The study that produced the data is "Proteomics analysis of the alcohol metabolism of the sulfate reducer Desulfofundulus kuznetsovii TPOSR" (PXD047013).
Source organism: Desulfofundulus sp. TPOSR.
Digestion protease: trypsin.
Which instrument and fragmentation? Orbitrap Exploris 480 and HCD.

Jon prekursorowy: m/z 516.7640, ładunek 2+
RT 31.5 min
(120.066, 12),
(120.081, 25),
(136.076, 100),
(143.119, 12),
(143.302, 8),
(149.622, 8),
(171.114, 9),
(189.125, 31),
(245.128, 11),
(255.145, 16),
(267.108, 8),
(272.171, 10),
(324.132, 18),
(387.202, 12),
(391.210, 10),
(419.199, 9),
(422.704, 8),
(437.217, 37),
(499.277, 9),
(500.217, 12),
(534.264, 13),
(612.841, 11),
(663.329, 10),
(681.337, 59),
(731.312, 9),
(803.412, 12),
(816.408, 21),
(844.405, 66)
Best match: EHGLPFYVA
Assignment confidence: near certain, 99%
Formula: C50H69N11O13 | Precursor error: +5.6 ppm | Explained intensity: 75% | Cleavage: one end was not made by the enzyme | Residues the ladder does not order: E1-H2, V8-A9
Marked peaks: imm(Y) = 136.076, b7 = 844.405, b6 = 681.337, b4 = 437.217, y2 = 189.125, imm(F) = 120.081, a7 = 816.408, b3 = 324.132, b5 = 534.264, internal PF = 245.128, b6-H2O = 663.329, y2-H2O = 171.114, b4-H2O = 419.199, b2 = 267.108, b7²⁺ = 422.704